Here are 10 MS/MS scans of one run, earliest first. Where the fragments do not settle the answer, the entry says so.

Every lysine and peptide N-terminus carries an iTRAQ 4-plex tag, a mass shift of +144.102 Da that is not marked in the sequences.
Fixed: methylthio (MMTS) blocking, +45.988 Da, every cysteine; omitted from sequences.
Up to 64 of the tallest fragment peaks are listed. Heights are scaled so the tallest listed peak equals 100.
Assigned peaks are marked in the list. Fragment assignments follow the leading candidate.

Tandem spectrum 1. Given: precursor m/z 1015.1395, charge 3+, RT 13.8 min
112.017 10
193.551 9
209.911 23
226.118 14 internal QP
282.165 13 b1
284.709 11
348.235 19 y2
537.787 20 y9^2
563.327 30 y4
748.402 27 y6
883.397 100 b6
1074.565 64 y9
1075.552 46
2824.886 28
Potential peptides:
1. HSQEEQPQM[+15.9949]GQSQGEQPQTGQSQGK 90%
Formula: C116[13C]6H195N39[15N]2O48S
Theoretical neutral mass: 3042.3941 Da
Explained intensity: 70%
Bond coverage: 6 of 24

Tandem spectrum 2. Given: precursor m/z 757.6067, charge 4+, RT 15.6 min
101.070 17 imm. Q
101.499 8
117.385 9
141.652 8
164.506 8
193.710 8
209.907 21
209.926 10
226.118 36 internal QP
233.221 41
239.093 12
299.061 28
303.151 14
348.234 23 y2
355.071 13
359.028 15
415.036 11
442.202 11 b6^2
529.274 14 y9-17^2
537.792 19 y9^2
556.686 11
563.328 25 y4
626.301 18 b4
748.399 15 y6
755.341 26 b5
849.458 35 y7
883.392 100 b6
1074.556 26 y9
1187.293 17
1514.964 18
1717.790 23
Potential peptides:
1. HSQEEQPQMGQSQGEQPQTGQSQGK 90%
Formula: C116[13C]6H195N39[15N]2O47S
Theoretical neutral mass: 3026.3992 Da
Explained intensity: 57%
Bond coverage: 8 of 24

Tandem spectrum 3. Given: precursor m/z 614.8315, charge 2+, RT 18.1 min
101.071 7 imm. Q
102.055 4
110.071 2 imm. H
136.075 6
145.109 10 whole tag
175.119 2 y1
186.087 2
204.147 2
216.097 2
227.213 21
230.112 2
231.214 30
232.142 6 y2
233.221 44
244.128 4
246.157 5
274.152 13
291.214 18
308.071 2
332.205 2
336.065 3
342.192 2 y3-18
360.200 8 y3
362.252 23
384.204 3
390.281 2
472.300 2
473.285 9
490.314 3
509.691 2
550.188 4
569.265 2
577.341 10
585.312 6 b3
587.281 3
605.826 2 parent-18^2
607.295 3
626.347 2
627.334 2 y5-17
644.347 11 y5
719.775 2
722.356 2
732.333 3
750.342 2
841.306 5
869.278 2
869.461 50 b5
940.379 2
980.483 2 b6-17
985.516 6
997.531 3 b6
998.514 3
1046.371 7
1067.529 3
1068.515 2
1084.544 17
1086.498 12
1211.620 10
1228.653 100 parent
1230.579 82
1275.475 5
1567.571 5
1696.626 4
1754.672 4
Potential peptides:
1. M[+15.9949]RHRQQGR 40%

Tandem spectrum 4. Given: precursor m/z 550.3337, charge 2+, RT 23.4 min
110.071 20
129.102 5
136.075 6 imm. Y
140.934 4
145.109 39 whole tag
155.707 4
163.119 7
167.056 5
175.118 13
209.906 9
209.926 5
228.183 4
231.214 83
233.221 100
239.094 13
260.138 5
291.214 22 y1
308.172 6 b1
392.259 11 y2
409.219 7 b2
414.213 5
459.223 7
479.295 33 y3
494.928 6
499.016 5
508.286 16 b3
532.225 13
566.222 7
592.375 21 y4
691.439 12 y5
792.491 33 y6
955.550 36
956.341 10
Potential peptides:
1. YTVLSTK 90%
Formula: C45[13C]6H86N10[15N]2O14
Theoretical neutral mass: 1098.6528 Da
Explained intensity: 36%
Bond coverage: 6 of 6

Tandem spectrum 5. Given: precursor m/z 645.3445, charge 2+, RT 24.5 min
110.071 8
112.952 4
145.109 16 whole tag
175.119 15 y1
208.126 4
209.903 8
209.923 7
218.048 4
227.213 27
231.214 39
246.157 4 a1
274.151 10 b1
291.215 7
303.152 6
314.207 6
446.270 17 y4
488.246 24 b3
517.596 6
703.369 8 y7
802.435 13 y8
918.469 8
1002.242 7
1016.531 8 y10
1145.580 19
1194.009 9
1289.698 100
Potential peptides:
1. EVDVAADGTIR 90%
Formula: C51[13C]3H92N15[15N]O20
Theoretical neutral mass: 1288.6745 Da
Explained intensity: 30%
Bond coverage: 5 of 10

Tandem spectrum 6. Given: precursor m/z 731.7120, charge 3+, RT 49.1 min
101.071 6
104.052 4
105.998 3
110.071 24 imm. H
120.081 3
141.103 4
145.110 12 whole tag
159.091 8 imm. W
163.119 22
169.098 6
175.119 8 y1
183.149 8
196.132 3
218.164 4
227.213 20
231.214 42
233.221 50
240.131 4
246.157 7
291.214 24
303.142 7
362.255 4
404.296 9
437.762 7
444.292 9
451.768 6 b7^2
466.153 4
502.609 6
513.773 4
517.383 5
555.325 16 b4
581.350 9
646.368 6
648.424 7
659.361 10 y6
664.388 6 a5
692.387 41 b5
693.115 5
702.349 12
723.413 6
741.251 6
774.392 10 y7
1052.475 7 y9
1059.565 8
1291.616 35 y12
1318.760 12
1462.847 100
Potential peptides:
1. LAPEHPLPAAYDDGWAAVR 90%
Formula: C98[13C]3H149N26[15N]O28
Theoretical neutral mass: 2192.1136 Da
Explained intensity: 29%
Bond coverage: 7 of 18

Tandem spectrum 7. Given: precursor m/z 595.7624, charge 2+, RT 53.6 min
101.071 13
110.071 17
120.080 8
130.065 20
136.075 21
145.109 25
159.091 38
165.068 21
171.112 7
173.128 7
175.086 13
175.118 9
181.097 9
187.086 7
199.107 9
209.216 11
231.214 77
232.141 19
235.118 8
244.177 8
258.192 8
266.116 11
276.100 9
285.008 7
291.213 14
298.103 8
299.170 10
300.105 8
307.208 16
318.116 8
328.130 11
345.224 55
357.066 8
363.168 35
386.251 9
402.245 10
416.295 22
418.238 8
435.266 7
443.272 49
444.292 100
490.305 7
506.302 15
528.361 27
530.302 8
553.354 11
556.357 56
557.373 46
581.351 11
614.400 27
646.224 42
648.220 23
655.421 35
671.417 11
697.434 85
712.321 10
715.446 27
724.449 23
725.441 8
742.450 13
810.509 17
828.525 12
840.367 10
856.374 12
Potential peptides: not identified

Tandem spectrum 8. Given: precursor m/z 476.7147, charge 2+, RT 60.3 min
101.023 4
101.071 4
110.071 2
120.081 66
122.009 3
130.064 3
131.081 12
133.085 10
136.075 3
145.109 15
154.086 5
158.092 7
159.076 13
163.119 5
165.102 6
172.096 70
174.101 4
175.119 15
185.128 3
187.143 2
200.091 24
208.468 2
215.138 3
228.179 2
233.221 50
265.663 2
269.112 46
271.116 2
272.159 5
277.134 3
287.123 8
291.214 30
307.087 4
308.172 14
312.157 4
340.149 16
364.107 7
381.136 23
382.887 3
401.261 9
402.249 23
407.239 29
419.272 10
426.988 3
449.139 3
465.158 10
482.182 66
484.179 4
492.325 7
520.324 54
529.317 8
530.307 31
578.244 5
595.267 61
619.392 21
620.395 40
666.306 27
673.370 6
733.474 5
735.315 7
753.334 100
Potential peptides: unidentified

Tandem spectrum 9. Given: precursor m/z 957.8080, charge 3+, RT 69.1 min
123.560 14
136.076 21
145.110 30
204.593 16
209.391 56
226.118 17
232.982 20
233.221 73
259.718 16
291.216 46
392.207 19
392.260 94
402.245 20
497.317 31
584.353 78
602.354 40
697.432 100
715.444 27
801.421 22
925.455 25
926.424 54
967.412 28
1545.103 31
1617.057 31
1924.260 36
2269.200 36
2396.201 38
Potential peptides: none found

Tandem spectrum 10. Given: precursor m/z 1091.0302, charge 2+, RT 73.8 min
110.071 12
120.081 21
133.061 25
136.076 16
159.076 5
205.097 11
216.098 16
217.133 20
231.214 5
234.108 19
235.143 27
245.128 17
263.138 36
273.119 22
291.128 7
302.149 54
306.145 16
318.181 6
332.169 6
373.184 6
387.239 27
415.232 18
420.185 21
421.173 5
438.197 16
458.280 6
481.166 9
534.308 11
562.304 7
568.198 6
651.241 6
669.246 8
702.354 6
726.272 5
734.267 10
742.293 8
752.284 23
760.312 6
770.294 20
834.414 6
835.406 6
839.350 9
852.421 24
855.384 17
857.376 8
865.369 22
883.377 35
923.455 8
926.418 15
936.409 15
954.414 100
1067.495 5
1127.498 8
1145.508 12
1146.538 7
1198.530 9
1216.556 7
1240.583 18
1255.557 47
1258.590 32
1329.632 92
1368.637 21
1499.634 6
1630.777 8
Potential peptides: no peptide assigned

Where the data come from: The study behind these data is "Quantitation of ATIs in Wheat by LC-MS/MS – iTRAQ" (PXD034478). The study covers Triticum aestivum and Triticum turgidum subsp. durum. Amylase/trypsin inhibitors (ATIs) were silenced in common wheat (Bobwhite, by RNAi) and durum wheat (Svevo, by CRISPR-Cas9 editing), and controls and silenced lines were compared by several LC-MS/MS quantitation approaches. In this iTRAQ dataset each durum or common wheat repetition combined the control cultivar (two channels) and one silenced line (two channels) in a 4-plex, fractionated into 12 high-pH fractions. Conditions of this sample: material: wholemeal flour (grain); extract: total extractable protein (50% 1-propanol, Tris-HCl, DTT), tryptic peptides; itraq mix: control cultivar (114, 116) and ATI-silenced line (115, 117). The proteins had been digested by trypsin. Acquisition instrument: Q Exactive HF.